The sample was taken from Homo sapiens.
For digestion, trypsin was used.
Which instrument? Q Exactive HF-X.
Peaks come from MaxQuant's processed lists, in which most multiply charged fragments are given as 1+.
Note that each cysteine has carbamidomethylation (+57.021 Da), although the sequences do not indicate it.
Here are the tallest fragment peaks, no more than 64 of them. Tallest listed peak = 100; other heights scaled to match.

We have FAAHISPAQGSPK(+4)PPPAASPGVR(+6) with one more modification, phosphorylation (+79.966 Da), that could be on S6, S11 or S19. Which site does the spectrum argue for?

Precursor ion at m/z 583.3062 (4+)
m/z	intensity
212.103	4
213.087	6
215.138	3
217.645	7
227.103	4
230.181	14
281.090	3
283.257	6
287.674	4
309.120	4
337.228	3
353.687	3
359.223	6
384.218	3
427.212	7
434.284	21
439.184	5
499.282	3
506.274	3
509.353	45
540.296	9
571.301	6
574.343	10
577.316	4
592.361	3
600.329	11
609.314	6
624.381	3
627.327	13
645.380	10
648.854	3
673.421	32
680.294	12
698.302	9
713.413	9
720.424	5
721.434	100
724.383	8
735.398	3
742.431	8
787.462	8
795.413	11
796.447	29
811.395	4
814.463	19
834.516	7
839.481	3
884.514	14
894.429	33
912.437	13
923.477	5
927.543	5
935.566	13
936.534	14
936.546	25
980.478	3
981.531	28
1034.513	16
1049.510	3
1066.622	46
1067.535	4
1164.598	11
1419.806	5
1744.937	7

The site is S19, and the peptide is written FAAHISPAQGSPK(+4)PPPAAS(ph)PGVR(+6). Checked against b18³⁺ at 577.316, y10 at 1034.513 and b12 at 1164.598: S19 fits, no fit for S11. Placement on S19 fits b6 at 627.327, y10 at 1034.513 and b12 at 1164.598; placement on S6 does not.

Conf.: 99%
Annotation: y4 (434.284); y10 (1034.513); y10-H3PO4 (936.534); b6 (627.327); b12 (1164.598); b8 (795.413); y6-H3PO4 (574.343); y7-H3PO4 (645.380); b5 (540.296); y8-H3PO4 (742.431); b7 (724.383); y4²⁺ (217.645); b4 (427.212); b6-H2O (609.314); b9 (923.477); b18³⁺ (577.316); b11 (1067.535); y6-H3PO4²⁺ (287.674); y9-H3PO4 (839.481); b7-H2O²⁺ (353.687); b13²⁺ (648.854); y3 (337.228); b10 (980.478); b11-H2O (1049.510)